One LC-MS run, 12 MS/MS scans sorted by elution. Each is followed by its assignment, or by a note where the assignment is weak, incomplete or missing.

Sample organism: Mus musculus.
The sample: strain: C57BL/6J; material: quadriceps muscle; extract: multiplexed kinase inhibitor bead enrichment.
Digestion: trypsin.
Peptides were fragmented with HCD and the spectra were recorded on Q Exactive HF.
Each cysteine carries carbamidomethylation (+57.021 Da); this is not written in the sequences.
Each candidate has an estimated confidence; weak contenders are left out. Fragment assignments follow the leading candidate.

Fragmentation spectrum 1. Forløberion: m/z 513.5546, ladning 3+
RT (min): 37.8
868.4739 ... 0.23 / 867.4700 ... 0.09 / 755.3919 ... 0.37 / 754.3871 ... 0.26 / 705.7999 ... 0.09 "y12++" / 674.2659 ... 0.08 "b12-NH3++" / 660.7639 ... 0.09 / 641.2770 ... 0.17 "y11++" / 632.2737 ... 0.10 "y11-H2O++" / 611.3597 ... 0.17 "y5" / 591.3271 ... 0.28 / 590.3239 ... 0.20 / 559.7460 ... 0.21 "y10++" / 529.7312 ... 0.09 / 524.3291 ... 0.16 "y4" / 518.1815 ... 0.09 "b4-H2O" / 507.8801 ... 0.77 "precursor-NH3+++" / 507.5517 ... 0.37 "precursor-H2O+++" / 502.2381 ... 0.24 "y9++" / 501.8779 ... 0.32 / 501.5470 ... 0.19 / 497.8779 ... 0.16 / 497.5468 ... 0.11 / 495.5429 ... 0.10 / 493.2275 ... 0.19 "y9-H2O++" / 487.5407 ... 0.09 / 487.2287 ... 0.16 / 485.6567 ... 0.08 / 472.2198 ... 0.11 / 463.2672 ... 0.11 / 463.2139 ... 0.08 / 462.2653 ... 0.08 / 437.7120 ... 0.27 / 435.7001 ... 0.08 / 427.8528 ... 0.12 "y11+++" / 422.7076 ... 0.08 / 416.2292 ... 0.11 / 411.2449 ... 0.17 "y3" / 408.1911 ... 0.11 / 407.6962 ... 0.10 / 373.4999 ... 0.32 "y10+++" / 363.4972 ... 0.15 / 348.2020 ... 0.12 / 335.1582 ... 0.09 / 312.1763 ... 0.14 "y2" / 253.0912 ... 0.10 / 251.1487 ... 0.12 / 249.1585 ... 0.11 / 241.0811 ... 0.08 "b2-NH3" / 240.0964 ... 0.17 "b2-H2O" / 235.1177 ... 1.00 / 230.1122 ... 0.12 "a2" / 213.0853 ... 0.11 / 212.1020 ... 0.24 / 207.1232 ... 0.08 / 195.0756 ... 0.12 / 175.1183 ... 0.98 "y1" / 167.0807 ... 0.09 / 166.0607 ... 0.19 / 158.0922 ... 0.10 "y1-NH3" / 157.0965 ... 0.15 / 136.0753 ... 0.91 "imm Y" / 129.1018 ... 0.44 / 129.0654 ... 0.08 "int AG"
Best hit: QEYDEAGPSIVHR, carrying a calcium ion in place of two protons (+37.947 Da) at an undetermined site [0.90]

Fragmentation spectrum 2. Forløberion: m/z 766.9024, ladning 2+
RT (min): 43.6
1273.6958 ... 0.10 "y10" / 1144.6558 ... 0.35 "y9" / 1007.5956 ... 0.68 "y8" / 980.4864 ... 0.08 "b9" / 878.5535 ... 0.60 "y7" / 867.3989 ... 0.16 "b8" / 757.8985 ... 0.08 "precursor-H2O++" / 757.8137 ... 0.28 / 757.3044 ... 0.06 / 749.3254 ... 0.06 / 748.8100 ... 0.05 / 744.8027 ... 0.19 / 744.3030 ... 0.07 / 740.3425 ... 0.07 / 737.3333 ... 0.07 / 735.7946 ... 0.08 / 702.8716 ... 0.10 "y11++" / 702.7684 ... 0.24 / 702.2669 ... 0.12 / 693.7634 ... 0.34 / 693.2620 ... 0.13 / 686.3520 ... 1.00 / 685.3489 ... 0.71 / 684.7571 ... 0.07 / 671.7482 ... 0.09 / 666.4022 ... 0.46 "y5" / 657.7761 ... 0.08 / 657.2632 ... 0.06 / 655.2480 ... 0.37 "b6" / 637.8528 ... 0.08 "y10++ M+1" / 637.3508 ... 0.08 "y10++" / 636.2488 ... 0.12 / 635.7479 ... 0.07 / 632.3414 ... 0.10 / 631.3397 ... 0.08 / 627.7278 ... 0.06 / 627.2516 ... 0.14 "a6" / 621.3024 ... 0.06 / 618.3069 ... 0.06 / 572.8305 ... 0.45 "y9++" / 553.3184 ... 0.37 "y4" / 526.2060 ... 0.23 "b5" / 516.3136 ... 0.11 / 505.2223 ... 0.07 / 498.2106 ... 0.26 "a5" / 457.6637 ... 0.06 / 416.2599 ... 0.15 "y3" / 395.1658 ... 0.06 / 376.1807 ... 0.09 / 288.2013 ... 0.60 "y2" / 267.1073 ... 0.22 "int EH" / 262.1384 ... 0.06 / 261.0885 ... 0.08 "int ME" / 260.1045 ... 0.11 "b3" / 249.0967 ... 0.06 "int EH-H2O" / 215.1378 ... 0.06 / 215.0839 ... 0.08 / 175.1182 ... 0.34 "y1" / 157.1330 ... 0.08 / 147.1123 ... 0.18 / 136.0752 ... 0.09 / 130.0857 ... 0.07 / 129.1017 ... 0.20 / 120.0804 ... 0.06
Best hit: GAMEHELVLHQLR [0.99]
Mass error: -1.8 ppm
Cleavages seen: 10 of 12

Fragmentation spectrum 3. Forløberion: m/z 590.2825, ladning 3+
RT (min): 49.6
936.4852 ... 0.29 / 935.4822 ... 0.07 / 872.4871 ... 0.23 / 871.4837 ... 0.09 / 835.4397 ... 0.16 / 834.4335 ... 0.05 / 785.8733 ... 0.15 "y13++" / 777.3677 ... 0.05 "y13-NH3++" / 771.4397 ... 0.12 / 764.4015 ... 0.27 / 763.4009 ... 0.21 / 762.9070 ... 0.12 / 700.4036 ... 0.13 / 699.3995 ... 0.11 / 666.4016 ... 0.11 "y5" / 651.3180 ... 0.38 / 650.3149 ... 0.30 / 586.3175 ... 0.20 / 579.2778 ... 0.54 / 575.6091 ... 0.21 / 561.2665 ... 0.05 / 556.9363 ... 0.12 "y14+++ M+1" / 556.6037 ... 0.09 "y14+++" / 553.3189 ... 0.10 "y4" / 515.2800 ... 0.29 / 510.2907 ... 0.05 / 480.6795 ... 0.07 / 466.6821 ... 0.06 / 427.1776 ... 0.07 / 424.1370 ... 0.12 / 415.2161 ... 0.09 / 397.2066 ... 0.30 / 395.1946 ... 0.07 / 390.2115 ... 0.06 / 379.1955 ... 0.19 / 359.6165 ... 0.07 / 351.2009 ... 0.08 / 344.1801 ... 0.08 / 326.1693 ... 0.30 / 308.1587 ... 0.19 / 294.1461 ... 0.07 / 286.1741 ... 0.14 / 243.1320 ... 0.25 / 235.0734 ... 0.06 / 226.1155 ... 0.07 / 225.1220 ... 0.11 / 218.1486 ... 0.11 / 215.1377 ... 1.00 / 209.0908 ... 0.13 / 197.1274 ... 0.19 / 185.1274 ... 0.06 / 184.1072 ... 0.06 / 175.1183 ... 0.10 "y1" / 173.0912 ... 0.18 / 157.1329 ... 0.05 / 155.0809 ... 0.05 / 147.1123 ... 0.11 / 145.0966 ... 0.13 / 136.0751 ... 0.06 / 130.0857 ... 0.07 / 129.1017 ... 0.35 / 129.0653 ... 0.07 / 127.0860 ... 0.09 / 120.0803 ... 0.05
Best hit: TPGAMEHELVLHQLR, carrying a calcium ion in place of two protons (+37.947 Da) at an undetermined site [0.40]; else none of these [0.60]

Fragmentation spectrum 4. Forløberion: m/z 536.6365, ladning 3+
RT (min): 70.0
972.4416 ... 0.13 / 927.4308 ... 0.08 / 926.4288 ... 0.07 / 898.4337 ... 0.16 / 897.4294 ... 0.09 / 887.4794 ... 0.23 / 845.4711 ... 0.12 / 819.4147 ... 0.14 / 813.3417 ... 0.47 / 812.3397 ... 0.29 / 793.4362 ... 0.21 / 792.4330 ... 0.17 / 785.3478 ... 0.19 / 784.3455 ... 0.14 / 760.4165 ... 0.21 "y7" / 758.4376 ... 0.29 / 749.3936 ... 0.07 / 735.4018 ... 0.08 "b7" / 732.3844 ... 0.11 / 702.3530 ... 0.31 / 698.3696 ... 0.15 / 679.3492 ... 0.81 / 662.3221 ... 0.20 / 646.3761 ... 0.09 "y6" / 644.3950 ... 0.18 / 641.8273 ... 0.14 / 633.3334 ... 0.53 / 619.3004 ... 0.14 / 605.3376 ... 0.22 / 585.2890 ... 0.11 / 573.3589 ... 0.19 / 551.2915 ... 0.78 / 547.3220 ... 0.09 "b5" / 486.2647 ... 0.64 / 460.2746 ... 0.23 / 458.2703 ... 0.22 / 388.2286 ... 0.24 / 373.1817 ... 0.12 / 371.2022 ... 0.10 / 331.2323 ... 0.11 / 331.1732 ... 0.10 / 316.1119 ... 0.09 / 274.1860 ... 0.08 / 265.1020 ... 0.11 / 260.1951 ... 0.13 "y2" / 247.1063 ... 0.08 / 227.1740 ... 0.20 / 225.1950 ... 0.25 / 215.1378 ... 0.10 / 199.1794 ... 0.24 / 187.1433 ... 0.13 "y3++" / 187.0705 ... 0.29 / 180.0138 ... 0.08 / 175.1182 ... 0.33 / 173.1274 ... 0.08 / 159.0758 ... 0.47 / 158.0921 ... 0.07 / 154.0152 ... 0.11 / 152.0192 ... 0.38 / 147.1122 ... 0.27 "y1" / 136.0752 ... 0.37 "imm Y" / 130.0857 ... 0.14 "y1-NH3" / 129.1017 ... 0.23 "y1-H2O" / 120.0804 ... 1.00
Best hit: KAAYLTSLNSADLLK [0.90]
Mass error: -3.3 ppm
Cleavages seen: 7 of 14
Source protein: Myosin-4 (Myh4, Q5SX39)

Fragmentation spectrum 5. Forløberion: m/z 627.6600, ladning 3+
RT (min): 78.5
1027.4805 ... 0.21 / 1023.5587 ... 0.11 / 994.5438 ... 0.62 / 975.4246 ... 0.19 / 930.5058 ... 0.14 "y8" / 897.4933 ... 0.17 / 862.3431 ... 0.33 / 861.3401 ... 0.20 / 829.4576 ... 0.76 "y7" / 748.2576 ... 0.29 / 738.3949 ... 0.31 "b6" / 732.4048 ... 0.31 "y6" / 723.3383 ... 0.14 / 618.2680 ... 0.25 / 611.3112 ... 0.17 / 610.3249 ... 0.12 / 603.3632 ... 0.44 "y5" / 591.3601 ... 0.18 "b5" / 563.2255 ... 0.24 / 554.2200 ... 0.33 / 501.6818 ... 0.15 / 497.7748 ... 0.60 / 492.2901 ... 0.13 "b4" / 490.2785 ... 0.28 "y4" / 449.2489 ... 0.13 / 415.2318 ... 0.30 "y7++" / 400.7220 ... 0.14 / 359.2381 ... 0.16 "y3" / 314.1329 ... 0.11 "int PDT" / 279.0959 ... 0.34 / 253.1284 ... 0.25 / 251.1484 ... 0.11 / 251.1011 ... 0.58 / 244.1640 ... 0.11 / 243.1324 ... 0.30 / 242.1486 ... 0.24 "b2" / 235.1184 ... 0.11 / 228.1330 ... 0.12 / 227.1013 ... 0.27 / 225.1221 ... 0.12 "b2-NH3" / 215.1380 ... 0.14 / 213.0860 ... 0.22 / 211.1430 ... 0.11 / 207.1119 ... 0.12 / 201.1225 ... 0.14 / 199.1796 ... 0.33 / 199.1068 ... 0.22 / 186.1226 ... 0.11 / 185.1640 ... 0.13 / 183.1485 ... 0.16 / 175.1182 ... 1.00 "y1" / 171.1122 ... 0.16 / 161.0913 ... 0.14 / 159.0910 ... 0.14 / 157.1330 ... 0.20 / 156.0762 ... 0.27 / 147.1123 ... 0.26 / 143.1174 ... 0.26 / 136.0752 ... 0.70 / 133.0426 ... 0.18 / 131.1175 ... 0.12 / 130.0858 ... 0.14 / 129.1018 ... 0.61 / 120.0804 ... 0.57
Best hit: IQIHVM(ox)PDTPEIMLAR selected as M+1 [0.98]
Cleavages seen: 11 of 15
Source protein: Nebulin (Neb, A0A571BF58)

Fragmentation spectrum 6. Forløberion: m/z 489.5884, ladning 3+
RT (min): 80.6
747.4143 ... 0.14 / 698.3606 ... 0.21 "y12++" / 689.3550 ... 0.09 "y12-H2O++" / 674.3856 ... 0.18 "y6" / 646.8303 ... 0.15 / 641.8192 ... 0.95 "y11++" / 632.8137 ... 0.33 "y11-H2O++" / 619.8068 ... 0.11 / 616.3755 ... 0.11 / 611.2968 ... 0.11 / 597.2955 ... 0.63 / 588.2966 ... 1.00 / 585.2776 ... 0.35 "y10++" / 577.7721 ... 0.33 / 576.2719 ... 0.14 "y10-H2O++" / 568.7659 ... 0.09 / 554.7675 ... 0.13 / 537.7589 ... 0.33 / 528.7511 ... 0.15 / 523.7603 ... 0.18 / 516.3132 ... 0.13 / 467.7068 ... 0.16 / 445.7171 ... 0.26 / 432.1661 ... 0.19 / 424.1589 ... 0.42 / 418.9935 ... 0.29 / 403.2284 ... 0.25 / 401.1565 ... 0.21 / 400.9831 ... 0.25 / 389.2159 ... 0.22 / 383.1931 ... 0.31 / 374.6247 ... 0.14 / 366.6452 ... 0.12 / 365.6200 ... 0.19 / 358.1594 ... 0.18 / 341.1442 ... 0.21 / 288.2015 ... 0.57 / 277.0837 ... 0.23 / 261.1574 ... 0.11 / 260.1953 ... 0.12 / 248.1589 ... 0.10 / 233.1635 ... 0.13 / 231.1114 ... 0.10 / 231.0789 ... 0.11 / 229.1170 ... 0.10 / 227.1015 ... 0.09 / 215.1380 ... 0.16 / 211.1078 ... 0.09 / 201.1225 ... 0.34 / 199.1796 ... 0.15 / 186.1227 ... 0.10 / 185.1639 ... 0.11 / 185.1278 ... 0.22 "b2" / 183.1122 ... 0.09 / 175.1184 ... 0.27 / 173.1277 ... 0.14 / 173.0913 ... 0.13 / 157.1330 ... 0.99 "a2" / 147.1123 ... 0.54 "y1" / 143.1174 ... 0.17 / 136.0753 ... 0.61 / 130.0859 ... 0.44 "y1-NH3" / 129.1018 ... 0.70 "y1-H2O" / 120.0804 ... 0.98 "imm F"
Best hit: ALLTVQEPPSFVK with a calcium ion in place of two protons (+37.947 Da) (unlocalised) [0.40]; else none of these [0.60]

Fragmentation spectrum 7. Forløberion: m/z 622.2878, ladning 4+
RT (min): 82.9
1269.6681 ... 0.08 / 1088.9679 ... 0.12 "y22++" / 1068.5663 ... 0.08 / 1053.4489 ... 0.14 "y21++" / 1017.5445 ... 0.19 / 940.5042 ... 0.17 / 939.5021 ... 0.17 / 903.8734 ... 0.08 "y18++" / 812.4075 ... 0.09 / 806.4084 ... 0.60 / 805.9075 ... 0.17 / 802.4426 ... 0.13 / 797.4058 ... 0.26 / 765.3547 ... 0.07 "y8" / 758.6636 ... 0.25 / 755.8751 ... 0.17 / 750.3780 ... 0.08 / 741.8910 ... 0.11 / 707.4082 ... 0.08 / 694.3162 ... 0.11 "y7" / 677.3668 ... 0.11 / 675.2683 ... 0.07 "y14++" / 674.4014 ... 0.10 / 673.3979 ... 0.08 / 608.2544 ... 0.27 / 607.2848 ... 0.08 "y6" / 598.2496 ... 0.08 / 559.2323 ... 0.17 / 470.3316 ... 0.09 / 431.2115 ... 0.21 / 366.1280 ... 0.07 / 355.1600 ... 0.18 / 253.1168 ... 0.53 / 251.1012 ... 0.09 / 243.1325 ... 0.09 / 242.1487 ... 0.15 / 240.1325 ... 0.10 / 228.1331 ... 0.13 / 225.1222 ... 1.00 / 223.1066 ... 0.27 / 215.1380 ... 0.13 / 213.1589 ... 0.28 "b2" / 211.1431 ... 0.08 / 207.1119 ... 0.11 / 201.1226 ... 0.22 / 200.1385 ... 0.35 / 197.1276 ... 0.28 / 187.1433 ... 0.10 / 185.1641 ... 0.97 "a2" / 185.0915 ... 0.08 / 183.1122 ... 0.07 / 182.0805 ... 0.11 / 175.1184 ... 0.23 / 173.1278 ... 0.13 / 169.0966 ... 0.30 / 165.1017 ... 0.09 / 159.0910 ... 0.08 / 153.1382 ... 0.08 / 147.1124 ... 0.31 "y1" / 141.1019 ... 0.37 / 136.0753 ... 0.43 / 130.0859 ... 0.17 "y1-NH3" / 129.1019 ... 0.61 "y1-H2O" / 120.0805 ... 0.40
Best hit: VIPAADLSEQISTAGTEASGTGNMK, carrying a calcium ion in place of two protons (+37.947 Da) at an undetermined site [0.40]; else none of these [0.60]

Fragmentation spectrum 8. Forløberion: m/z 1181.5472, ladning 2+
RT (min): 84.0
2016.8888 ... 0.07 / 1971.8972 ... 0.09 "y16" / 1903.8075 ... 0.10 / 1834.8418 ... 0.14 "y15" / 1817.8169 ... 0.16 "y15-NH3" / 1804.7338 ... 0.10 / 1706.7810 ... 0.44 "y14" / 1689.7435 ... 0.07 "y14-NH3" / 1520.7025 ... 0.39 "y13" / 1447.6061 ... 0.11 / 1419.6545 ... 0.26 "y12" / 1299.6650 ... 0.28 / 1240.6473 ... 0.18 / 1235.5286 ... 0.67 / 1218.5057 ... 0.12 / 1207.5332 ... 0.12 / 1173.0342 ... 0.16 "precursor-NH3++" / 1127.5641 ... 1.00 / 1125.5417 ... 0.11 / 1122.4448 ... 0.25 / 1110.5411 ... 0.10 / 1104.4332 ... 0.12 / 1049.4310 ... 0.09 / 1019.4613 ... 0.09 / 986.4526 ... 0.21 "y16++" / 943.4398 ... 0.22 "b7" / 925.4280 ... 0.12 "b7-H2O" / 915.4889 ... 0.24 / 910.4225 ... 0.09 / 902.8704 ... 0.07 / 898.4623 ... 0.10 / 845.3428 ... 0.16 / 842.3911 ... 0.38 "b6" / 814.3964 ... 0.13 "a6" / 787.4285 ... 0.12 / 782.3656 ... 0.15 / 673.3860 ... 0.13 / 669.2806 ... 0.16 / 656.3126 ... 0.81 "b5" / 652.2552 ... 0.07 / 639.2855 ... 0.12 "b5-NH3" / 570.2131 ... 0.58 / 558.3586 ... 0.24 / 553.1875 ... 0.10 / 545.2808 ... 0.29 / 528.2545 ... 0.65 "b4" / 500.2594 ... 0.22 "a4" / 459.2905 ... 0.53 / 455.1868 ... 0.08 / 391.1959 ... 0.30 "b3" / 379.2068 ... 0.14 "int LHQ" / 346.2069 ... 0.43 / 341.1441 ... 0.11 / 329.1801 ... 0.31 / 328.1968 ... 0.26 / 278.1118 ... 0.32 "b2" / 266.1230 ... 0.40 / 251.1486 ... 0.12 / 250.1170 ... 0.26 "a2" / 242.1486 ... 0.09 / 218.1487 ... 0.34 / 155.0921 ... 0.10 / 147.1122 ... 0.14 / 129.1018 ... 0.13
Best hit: NYLHQWTCLPD(-h2o)QNDVIHAR [0.20]; else NYLHQWTCLPDQND(-h2o)VIHAR [0.20]; else none of these [0.60]

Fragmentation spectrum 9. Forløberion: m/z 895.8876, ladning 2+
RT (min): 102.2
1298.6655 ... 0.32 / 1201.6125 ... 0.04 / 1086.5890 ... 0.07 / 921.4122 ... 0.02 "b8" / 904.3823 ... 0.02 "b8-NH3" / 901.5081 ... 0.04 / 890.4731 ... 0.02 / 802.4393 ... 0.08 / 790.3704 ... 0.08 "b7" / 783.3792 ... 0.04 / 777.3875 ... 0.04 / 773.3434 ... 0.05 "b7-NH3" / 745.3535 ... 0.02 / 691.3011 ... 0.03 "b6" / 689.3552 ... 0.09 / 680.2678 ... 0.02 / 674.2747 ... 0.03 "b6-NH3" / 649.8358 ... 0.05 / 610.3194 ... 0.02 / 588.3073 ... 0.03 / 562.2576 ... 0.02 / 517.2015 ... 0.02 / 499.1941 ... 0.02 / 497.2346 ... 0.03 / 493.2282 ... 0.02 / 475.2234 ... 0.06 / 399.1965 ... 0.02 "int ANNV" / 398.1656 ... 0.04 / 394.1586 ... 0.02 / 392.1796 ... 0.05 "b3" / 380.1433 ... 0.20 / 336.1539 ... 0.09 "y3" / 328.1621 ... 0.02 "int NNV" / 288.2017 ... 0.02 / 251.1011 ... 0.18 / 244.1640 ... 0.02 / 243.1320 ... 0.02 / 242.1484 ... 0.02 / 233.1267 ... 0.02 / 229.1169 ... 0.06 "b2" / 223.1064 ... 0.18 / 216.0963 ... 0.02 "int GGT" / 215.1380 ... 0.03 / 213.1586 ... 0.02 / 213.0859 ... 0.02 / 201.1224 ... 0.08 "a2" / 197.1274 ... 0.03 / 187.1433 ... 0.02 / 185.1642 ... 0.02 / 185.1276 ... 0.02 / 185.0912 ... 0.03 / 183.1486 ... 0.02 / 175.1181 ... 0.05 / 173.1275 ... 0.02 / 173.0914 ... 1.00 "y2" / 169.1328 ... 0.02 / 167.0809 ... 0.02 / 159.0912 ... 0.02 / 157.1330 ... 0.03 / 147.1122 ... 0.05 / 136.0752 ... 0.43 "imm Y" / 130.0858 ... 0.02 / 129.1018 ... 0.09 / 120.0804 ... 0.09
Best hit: DLYANNVMSGGTTMYPG [0.90]
Mass error: -2.5 ppm
Cleavages seen: 7 of 16
Source protein: Actin, alpha skeletal muscle (Acta1, P68134)

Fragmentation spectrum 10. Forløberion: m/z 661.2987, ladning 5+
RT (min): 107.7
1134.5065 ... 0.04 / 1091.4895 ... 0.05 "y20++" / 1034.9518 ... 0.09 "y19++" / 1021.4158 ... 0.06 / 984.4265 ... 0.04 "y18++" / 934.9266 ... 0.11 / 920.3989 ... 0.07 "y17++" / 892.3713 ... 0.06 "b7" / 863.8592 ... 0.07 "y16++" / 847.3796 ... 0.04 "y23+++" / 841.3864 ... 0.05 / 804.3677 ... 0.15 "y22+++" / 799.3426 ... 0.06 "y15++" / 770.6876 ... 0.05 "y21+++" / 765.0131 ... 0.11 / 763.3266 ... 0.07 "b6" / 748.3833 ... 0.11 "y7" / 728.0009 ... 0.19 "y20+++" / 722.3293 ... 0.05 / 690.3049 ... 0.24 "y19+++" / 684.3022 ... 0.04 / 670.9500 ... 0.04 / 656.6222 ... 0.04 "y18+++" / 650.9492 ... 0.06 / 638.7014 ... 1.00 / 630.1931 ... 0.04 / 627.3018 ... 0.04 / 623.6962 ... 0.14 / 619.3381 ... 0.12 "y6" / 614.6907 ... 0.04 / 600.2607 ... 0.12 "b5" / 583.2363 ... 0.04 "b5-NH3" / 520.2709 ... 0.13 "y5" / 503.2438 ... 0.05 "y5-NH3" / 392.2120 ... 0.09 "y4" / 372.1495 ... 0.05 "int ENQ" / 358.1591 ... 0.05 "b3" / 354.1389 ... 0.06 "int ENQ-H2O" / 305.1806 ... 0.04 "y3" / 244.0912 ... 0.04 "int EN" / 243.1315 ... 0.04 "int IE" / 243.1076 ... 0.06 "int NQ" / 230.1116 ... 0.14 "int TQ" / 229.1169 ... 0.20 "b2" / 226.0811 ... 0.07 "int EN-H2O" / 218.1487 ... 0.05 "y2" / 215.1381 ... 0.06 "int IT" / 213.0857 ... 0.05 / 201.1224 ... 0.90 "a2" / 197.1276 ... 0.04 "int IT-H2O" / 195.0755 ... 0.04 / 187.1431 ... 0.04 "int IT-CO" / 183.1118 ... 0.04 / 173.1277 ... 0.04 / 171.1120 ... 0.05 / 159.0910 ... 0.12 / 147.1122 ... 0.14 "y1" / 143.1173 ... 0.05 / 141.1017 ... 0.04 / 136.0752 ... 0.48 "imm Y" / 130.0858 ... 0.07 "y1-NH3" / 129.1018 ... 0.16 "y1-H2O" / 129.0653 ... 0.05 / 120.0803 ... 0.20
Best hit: DIENQYETQITQIEHEVSSSGQEVQSSAK + a potassium ion in place of a proton (+37.956 Da) (site open) [0.90]
Source protein: Keratin, type I cytoskeletal 9 (KRT9, P35527)

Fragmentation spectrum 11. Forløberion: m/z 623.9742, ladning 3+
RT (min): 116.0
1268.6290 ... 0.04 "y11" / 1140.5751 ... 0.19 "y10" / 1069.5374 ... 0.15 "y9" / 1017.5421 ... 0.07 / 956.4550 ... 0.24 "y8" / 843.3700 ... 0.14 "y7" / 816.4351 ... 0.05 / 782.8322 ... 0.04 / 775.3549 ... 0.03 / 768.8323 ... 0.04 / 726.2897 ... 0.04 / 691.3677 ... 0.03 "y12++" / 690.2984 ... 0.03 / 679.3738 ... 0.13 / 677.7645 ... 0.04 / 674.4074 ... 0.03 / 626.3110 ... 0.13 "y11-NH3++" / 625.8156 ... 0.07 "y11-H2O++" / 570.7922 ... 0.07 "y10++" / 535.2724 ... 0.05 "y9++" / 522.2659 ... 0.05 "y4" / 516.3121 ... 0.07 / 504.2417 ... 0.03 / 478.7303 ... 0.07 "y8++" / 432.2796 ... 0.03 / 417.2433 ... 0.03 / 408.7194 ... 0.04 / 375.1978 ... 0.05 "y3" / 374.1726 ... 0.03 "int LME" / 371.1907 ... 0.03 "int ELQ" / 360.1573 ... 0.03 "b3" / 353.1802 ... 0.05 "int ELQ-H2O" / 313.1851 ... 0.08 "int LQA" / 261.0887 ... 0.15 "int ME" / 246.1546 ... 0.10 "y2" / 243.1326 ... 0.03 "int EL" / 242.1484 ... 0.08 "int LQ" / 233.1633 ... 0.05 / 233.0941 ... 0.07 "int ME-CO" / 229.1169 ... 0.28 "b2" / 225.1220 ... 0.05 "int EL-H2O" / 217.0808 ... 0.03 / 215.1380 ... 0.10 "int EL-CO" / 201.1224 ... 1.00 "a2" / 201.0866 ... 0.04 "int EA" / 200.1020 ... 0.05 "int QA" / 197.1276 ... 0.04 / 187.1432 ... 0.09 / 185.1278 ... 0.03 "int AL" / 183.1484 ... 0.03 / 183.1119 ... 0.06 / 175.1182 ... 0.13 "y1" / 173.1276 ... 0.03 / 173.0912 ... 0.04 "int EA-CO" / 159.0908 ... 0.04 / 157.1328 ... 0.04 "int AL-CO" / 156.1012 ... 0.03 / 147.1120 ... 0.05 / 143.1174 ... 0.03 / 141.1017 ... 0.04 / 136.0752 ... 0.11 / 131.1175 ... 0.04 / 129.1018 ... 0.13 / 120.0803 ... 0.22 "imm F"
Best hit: DLMELQALID(-h2o)SHFEAR [0.60]; else DLMELQALIDS(-h2o)HFEAR [0.25]
Source protein: Troponin T, fast skeletal muscle (Tnnt3, Q9QZ47)

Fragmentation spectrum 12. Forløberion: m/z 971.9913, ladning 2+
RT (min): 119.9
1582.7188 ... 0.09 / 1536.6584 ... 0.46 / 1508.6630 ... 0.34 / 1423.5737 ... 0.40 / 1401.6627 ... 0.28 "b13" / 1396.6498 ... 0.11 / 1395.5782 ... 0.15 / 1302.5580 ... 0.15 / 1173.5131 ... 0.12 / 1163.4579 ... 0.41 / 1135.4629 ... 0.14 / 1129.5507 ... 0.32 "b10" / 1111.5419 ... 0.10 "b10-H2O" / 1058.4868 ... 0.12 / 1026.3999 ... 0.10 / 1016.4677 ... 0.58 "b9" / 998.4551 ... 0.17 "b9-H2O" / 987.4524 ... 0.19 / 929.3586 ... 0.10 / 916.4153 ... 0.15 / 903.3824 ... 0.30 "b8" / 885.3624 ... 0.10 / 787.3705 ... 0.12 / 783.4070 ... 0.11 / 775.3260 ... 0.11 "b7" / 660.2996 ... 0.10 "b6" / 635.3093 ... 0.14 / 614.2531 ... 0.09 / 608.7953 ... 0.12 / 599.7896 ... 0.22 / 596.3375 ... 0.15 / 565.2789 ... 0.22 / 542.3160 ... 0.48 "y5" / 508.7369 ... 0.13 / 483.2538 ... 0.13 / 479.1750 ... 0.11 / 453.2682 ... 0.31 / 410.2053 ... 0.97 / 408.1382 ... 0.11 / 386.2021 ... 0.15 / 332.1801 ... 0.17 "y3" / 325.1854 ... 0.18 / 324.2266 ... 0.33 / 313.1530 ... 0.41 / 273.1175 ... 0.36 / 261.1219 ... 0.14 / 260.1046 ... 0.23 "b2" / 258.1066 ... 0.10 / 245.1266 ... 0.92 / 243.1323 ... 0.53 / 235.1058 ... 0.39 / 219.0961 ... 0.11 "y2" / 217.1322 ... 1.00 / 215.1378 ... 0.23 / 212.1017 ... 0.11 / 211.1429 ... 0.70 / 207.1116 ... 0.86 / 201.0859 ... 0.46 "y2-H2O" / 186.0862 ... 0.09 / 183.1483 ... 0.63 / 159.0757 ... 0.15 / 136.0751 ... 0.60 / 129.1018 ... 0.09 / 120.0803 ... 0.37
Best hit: MQGTLEDQIISANPLLEA [0.99]
Mass error: -1.9 ppm
Cleavages seen: 9 of 17